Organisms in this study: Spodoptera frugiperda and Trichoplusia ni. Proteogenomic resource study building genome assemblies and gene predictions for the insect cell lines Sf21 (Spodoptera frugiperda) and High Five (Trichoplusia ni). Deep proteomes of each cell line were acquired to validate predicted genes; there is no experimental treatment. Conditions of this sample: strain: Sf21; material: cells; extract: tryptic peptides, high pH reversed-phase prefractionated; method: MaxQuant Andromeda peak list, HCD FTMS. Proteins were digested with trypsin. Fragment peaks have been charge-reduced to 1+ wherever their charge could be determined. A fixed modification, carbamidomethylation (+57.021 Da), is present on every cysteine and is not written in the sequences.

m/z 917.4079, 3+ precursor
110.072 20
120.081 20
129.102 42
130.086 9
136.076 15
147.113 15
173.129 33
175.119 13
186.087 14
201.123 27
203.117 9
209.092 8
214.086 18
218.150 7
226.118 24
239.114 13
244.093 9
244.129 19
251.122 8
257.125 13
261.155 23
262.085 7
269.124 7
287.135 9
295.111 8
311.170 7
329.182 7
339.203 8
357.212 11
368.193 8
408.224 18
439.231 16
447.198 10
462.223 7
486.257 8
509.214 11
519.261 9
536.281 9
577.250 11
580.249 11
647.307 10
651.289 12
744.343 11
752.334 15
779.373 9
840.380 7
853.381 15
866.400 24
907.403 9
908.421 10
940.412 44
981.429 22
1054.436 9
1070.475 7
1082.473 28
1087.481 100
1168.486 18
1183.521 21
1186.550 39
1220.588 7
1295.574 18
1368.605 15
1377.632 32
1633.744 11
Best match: DKIEEEYM[Oxidation]NLTGQTTDSNEQFNK 99%
Precursor mass error: -0.2 ppm | Share of listed intensity explained: 43% | Bond coverage: 17 of 22 | Precursor neutral mass: 2749.202 Da
Ions assigned: 147.11 -> y1 +K, 261.16 -> y2 +N, 408.22 -> y3 +F, 536.28 -> y4 +Q, 779.37 -> y6 +NE, 866.40 -> y7 +S, 981.43 -> y8 +D, 1082.47 -> y9 +T, 1183.52 -> y10 +T, 1368.61 -> y12 +GQ, 244.13 -> b2 +DK, 357.21 -> b3 +I, 486.26 -> b4 +E, 744.34 -> b6 +EE, 907.40 -> b7 +Y, 1054.44 -> b8 +M[Oxidation], 1168.49 -> b9 +N, 129.10 -> y1-H2O, 130.09 -> y1-NH3, 519.26 -> y4-NH3, 647.31 -> y5-H2O, 840.38 -> y15-NH3(2+), 226.12 -> b2-H2O, 339.20 -> b3-H2O, 269.12 -> internal-TGQ-H2O, 287.14 -> internal-TGQ, 311.17 -> internal-NLT-H2O, 329.18 -> internal-NLT, 120.08 -> imm F, 136.08 -> imm Y